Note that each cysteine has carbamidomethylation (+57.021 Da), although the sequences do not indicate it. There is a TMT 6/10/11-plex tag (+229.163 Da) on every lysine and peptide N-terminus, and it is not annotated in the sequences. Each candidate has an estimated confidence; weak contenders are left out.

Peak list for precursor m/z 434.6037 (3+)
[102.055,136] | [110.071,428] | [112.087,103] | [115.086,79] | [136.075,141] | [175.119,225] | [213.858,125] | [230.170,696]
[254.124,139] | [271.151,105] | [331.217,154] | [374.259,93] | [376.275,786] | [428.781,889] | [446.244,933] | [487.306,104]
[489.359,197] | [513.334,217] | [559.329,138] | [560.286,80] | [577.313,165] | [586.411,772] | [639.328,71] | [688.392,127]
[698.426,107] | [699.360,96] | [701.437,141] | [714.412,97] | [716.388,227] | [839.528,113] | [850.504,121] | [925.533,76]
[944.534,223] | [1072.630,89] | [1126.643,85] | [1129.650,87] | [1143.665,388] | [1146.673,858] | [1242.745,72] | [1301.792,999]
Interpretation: TDNRPLK [almost certain]
Modifications: only the fixed ones
Molecular formula: C51[13C]8H102N14[15N]2O16
Share of listed intensity explained: 58%
Bond coverage: 6 of 6
Protein: Bromodomain adjacent to zinc finger domain protein 2A (BAZ2A, Q9UIF9)
Protein's organism: Homo sapiens
Assignments:
ion	m/z
y1	376.275
y2	489.359
y3	586.411
y5++	428.781
b1	331.217
b2	446.244
b3	560.286
b4	716.388
y5-NH3	839.528
b4-NH3	699.360
a4	688.392
prec	1301.792
imm R-NH3	112.087
whole tag	230.170

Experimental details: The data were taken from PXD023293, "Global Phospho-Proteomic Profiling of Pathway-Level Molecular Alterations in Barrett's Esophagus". The specimen is from Homo sapiens. Sample details: material: esophageal biopsy; multiplexed: Barrett's esophagus, paired adjacent normal and non-Barrett's control biopsies. The proteins underwent trypsin digestion. Instrument of acquisition: Q Exactive HF-X. Processing: isotope clusters collapsed and converted to charge 1; other peaks left as measured.